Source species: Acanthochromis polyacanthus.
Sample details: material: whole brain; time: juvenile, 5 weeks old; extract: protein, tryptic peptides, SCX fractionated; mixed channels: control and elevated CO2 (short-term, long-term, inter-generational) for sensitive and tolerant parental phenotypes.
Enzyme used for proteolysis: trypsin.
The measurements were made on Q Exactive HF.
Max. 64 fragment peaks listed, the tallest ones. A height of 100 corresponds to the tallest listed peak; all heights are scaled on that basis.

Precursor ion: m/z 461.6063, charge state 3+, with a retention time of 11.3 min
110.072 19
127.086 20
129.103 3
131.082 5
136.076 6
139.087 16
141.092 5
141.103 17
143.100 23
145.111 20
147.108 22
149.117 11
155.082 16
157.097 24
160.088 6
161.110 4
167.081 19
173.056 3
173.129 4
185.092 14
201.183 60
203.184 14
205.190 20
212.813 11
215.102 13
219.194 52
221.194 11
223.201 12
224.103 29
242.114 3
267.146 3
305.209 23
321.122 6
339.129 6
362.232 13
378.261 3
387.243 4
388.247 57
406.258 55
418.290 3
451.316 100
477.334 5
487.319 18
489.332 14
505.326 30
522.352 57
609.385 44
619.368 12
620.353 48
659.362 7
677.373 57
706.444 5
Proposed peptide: [iTRAQ8plex]-TVDGPSAK[iTRAQ8plex] (high)
Formula: C46[13C]14H103N15[15N]2O19
Precursor error: -4.0 ppm
Intensity explained: 56%
Observed mass: 1381.797 Da
Assignments: 127.086: GP-CO internal, 155.082: GP internal, 157.097: PS-CO internal, 167.081: PS-H2O internal, 173.056: DG internal, 185.092: PS internal, 215.102: VD internal, 224.103: GPS-H2O internal, 242.114: GPS internal, 305.209: cleaved tag, 378.261: a1, 406.258: b1, 451.316: y1, 477.334: a2, 487.319: b2-H2O, 505.326: b2, 522.352: y2, 609.385: y3, 620.353: b3, 659.362: b4-H2O, 677.373: b4